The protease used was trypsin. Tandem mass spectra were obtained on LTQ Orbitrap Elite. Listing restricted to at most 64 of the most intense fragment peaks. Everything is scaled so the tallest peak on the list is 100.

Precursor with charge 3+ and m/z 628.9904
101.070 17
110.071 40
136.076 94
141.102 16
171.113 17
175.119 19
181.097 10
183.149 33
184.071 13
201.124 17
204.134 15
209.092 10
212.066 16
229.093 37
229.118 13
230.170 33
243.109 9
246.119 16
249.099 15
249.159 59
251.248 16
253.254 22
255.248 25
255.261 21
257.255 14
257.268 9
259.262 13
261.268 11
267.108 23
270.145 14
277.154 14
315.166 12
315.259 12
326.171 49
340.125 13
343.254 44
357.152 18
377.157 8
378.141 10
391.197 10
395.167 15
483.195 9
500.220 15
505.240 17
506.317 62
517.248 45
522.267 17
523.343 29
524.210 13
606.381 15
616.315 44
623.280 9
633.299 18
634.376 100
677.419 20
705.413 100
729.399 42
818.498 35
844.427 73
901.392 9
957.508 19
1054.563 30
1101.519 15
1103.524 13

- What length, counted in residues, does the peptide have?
  Peptide length = 16 residues.

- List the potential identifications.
  YINNQPTPIDIVNNNR (firm, 99%)

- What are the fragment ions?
  101.070 → immonium Q
136.076 → immonium Y
175.119 → y1
249.159 → a2
277.154 → b2
326.171 → internal-PID
357.152 → internal-NNQ
391.197 → b3
500.220 → y4-NH3
505.240 → b4
517.248 → y4
616.315 → y5
633.299 → b5
729.399 → y6
844.427 → y7
957.508 → y8
1054.563 → y9

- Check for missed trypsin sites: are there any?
  Count: 0.

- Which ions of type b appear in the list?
  b2, b3, b4 and b5.

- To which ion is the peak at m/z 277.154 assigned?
  At m/z 277.154 the ion is b2, which denotes the first 2 residues (YI), charge 1+.